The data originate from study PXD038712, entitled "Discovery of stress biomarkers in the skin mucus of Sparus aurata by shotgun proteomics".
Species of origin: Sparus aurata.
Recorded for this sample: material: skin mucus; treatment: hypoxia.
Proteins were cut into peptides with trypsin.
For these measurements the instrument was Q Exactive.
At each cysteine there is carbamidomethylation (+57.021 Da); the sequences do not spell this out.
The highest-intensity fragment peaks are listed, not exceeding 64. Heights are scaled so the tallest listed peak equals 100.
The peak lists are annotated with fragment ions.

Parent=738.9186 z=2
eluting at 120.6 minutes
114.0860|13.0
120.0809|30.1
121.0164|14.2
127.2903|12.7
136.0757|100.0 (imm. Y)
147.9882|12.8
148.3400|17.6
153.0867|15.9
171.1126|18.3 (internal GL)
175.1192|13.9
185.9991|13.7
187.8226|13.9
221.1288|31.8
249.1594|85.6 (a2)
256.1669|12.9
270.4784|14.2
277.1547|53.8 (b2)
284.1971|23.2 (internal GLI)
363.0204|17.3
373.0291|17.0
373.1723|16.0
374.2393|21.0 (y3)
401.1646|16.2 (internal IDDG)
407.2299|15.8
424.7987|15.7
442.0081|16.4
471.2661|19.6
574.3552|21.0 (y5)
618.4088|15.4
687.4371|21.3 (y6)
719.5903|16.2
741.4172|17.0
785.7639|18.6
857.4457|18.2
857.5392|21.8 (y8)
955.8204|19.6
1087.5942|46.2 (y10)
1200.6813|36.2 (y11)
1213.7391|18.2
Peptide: IYIDDGLISLQVK 0.99
Formula: C68H113N15O21; Mass error: -0.6 ppm; Explained intensity: 50%; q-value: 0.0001; Measured neutral mass: 1475.823 Da